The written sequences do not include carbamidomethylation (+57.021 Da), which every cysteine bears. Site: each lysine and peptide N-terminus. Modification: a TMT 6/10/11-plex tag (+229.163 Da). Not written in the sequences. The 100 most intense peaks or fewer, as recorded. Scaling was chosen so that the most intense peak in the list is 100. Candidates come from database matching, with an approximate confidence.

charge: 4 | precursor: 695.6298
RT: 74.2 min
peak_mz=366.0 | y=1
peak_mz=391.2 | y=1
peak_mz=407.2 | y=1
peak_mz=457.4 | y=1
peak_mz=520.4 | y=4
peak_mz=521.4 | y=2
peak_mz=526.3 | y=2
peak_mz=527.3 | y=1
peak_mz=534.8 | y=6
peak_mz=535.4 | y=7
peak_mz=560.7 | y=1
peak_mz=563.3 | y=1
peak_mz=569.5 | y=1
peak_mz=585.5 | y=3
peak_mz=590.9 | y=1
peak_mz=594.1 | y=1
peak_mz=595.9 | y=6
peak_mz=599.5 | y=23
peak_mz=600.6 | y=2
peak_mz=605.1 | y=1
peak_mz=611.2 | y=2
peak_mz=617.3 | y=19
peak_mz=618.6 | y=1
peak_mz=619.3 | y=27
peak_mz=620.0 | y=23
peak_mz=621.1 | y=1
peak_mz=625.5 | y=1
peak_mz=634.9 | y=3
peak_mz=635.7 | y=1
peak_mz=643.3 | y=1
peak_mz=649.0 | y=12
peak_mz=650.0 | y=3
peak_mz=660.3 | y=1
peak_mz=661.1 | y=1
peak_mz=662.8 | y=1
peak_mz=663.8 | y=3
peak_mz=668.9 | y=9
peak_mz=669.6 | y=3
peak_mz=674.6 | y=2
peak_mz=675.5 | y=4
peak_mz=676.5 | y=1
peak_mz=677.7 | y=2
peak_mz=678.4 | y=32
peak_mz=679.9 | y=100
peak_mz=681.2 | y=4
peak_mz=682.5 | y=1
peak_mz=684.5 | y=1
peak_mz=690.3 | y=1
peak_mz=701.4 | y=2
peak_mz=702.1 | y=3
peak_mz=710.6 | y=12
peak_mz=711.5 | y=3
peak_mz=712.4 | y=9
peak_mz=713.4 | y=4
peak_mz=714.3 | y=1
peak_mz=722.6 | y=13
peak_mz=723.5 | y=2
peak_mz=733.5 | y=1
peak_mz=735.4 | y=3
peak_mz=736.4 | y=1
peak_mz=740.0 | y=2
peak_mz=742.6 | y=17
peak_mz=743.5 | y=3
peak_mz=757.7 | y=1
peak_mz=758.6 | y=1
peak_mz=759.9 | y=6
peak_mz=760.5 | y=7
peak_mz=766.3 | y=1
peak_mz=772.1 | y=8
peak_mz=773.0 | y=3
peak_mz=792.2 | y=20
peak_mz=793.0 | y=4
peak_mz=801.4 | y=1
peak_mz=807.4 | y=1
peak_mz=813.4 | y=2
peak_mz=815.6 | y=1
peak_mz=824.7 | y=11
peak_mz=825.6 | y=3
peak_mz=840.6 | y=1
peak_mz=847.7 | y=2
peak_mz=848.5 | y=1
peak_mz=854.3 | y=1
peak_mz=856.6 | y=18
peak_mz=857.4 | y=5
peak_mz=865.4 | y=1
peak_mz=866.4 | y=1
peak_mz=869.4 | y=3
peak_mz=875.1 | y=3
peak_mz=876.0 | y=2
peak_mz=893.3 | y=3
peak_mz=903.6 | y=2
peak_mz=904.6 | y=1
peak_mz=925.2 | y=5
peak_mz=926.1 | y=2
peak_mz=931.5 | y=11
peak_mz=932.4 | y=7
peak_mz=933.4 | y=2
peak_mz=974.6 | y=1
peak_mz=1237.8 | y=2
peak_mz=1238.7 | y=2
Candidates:
- GLYDGPVHEVM(+15.99)VPAKPGSGAPAR [near certain, 99%]
Molecular formula: C118[13C]8H201N31[15N]2O35S
Calculated mass: 2778.4893 Da
Mass error: +0.3 ppm
Matched intensity: 44%
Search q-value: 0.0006
From protein: Dihydropyrimidinase-related protein 4 (DPYSL4, O14531)
Location: 497-519
Organism: Homo sapiens
Ion assignments: 712.4 -> y8 | 619.3 -> y11^2+ | 668.9 -> y12^2+ | 742.6 -> y13^2+ | 792.2 -> y14^2+ | 856.6 -> y15^2+ | 925.2 -> y16^2+ | 617.3 -> y16^3+ | 678.4 -> b4 | 735.4 -> b5 | 931.5 -> b7 | 534.8 -> b8^2+ | 599.5 -> b9^2+ | 649.0 -> b10^2+ | 772.1 -> b12^2+ | 722.6 -> b11^2+ or b16^3+ | 713.4 -> y8 M+1 | 736.4 -> b5 M+1 | 932.4 -> b7 M+1

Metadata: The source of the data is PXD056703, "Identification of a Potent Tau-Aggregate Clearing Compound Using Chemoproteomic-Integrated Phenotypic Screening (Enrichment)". Taxonomy: Homo sapiens. Recorded for this sample: strain: SH-SY5Y; material: cell lysate; extract: streptavidin enrichment of probe-labelled proteins. Proteolytic enzyme: trypsin. Peptides were fragmented with CID and the spectra were recorded on Orbitrap Fusion Lumos. Low-resolution MS/MS; allow 0.5 m/z on fragment masses.